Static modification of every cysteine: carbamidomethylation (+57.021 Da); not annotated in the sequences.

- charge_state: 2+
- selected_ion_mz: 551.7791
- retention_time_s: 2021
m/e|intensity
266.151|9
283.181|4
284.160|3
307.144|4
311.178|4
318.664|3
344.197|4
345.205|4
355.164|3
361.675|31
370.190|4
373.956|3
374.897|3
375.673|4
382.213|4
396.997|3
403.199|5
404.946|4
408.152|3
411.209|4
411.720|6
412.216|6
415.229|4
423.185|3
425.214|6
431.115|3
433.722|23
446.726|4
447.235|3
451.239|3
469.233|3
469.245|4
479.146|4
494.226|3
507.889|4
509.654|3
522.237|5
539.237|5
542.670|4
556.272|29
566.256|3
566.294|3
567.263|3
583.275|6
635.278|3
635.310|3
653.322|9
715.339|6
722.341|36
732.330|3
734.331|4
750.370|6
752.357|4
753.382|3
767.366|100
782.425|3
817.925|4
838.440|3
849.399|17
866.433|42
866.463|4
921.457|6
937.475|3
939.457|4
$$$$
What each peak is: 556.272: b6 | 653.322: b7 | 767.366: b8 | 866.433: b9 | 937.475: b10 | 715.339: y7-NH3 | 635.310: b7-H2O | 849.399: b9-NH3 | 838.440: a9 | 266.151: int PSV-H2O | 284.160: int PSV | 425.214: int NPNV | 566.294: int PSVANP
Proposed peptides:
1. SPSVANPNVAF (95%)
Modifications: none
Monoisotopic mass: 1101.5455 Da
Mass error: -1.7 ppm
Explained intensity: 46%
Backbone bonds with an ion: 5 of 10
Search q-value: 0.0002
From protein: Vitamin B12 receptor (CCNA_01826, A0A0H3C7I0)
Location: 356-366
Protein's organism: Caulobacter vibrioides
Measured neutral mass: 1101.544 Da
Termini: one end was not made by the enzyme
Order not shown by the fragments: S1-N6

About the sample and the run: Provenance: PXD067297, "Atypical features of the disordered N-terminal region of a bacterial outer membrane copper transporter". The sample was taken from Caulobacter vibrioides NA1000. Sample conditions: strain: NA1000; medium: PYE. The proteins underwent trypsin digestion. Tandem mass spectra were obtained on timsTOF Pro.